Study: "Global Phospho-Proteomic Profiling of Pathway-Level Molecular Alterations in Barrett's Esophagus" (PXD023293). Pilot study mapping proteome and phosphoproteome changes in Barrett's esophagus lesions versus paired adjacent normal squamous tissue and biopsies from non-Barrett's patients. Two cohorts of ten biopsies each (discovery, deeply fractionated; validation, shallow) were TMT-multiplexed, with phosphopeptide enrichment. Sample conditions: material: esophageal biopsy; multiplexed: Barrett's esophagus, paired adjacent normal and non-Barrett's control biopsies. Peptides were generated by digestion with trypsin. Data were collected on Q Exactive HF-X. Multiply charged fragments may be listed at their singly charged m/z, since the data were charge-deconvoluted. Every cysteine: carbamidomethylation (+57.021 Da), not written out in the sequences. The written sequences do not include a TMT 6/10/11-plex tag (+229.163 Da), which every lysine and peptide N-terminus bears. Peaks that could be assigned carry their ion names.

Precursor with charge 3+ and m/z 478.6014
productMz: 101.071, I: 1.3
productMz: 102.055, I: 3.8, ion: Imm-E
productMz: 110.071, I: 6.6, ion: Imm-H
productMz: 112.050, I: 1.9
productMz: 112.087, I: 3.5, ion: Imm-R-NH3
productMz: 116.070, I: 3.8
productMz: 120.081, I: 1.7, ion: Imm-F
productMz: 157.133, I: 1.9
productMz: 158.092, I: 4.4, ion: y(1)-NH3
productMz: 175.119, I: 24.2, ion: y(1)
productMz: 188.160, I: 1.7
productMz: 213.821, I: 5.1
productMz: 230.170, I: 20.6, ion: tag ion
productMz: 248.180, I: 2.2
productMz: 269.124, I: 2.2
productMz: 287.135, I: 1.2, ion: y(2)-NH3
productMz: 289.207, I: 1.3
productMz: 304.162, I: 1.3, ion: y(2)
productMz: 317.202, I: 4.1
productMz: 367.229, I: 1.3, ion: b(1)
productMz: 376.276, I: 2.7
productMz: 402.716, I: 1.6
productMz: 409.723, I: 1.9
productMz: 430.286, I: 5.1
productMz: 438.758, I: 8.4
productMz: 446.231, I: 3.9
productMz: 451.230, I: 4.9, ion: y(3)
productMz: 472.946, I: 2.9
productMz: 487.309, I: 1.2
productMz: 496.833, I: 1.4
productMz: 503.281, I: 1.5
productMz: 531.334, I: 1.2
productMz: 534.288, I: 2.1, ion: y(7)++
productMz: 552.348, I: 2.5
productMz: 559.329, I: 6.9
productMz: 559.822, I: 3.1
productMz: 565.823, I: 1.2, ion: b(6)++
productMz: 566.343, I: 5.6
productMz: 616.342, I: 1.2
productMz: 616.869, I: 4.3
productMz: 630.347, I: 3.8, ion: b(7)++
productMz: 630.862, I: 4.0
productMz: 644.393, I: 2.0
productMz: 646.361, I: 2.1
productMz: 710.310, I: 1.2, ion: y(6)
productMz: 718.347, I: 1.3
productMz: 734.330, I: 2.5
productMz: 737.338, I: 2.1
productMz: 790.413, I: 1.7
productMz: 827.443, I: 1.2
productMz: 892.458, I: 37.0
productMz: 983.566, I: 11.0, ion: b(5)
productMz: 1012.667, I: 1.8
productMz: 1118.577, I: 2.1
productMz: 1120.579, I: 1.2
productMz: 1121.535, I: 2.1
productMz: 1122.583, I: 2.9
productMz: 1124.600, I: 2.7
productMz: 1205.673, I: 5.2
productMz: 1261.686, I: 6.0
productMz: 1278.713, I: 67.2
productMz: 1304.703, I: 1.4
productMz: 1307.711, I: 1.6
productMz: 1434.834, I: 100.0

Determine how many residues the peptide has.
It contains 8 residues.

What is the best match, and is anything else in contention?
HKGSDFER [near certain, 98%]

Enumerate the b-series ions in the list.
b1, b5, b6 and b7.

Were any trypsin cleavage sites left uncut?
1 left uncut: after K2.